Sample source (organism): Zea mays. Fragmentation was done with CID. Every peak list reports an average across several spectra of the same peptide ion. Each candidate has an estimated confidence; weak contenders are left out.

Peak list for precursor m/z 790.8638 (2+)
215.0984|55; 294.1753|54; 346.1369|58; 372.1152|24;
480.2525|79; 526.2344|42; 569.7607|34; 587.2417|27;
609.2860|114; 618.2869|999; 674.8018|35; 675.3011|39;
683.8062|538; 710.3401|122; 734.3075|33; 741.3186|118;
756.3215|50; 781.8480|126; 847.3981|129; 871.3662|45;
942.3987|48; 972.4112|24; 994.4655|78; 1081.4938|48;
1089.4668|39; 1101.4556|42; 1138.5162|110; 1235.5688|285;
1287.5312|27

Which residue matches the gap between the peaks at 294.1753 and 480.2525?
The spacing of 186.0772 matches tryptophan (W), whose residue mass is 186.0793.

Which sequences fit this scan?
VDMPGSFHTEWFK
Probability correct: 99%

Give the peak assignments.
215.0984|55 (b2); 294.1753|54 (y2); 346.1369|58 (b3); 372.1152|24 (n/a);
480.2525|79 (y3); 526.2344|42 (int(PGSFH)); 569.7607|34 (y9^2); 587.2417|27 (b6);
609.2860|114 (n/a); 618.2869|999 (y10^2); 674.8018|35 (y11-H2O^2); 675.3011|39 (y11-H2O^2 isotope);
683.8062|538 (y11^2); 710.3401|122 (y5); 734.3075|33 (b7); 741.3186|118 (y12^2);
756.3215|50 (n/a); 781.8480|126 (precursor-H2O^2); 847.3981|129 (y6); 871.3662|45 (b8);
942.3987|48 (n/a); 972.4112|24 (b9); 994.4655|78 (y7); 1081.4938|48 (y8);
1089.4668|39 (n/a); 1101.4556|42 (b10); 1138.5162|110 (y9); 1235.5688|285 (y10);
1287.5312|27 (b11)

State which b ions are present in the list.
b2, b3, b6, b7, b8, b9, b10 and b11.

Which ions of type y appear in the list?
y2, y3, y5, y6, y7, y8, y9, y10, y11 and y12.

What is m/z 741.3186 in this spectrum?
m/z 741.3186 represents y12^2, namely the last 12 residues (DMPGSFHTEWFK), charge 2+.

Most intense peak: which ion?
The annotation at m/z 618.2869 is y10^2, which stands for the last 10 residues (PGSFHTEWFK), charge 2+.